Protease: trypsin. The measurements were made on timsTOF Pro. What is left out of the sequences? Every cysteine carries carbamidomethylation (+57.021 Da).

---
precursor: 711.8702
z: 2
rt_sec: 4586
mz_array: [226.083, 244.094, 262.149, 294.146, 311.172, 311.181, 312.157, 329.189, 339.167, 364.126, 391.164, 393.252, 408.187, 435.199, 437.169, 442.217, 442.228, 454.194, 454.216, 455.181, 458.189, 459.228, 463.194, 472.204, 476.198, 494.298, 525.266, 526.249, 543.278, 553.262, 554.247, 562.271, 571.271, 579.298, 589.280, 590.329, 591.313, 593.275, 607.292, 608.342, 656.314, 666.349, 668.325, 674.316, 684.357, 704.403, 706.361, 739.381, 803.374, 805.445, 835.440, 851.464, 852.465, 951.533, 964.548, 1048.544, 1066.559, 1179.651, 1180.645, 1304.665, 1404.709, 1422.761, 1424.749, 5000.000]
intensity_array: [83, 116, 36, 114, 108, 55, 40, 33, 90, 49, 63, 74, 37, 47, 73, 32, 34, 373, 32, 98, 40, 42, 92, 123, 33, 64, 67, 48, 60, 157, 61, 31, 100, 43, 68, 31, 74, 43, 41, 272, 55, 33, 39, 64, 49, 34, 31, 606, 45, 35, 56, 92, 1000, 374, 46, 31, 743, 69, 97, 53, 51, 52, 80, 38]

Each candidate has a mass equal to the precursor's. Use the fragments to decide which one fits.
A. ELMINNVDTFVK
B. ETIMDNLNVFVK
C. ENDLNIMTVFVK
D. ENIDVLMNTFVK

D
Series b and y, matched ions: 2 for A, 1 for B, 6 for C and 13 for D.

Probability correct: 99%
Ion assignments: y3 (393.252), y4 (494.298), y5 (608.342), y6 (739.381), y7 (852.465), y8 (951.533), y9 (1066.559), y10 (1179.651), y10 2+ (590.329), b2 (244.094), b4 (472.204), b5 (571.271), b6 (684.357), y5-NH3 (591.313), y7-NH3 (835.440), y9-H2O (1048.544), y9-NH3 2+ (525.266), b2-H2O (226.083), b3-H2O (339.167), b4-H2O (454.194), b4-NH3 (455.181), b5-H2O (553.262), b5-NH3 (554.247), b6-H2O (666.349), a5 (543.278), NIDV internal (442.228), DVLM internal (459.228), y10 isotope (1180.645)